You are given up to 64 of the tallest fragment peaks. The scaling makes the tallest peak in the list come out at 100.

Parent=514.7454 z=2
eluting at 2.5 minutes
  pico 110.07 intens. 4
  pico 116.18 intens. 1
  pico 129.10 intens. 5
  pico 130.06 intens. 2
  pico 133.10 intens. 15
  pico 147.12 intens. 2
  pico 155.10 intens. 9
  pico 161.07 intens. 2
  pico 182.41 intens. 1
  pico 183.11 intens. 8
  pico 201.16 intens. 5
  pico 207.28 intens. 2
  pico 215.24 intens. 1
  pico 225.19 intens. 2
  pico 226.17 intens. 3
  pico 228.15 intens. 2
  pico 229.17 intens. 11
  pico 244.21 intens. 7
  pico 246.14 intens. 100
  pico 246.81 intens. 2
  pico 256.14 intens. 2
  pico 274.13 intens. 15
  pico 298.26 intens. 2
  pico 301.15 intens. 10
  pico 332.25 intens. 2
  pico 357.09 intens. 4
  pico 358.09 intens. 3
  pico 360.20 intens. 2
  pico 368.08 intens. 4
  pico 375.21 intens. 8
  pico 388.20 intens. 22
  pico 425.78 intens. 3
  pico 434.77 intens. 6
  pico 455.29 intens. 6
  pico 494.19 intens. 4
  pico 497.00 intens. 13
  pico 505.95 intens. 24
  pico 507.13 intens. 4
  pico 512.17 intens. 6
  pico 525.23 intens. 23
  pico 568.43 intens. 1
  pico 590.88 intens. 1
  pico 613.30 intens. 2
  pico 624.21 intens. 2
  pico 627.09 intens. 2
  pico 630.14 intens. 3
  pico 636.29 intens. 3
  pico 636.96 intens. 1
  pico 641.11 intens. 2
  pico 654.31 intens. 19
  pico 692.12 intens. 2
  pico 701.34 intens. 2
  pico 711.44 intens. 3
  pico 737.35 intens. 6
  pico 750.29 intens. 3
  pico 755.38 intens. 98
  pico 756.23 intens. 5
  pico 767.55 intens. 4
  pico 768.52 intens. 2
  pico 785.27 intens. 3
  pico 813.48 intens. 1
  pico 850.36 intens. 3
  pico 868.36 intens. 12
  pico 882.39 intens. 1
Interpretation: C(cam)LTEHSGPK
Conf.: high
PTMs: carbamidomethylation on C1 | Theoretical neutral mass: 1027.4757 Da | Explained intensity: 76% | Bond coverage: 8 of 8
Assigned peaks: 147.12 y1, 244.21 y2, 301.15 y3, 388.20 y4, 525.23 y5, 654.31 y6, 755.38 y7, 868.36 y8, 434.77 y8²⁺, 274.13 b2, 375.21 b3, 785.27 b7, 882.39 b8, 129.10 y1-H2O, 226.17 y2-H2O, 636.29 y6-H2O, 737.35 y7-H2O, 850.36 y8-H2O, 256.14 b2-H2O, 357.09 b3-H2O, 133.10 a1, 246.14 a2, 613.30 a5, 505.95 prec-H2O²⁺, 110.07 Imm-H, 756.23 y7 13C

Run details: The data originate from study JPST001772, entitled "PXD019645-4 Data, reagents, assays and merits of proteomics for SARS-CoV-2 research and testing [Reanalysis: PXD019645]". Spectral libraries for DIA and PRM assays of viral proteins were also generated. Proteolysis: trypsin. Spectra were acquired on Orbitrap Fusion Lumos. Fragment tolerance: 0.5 m/z.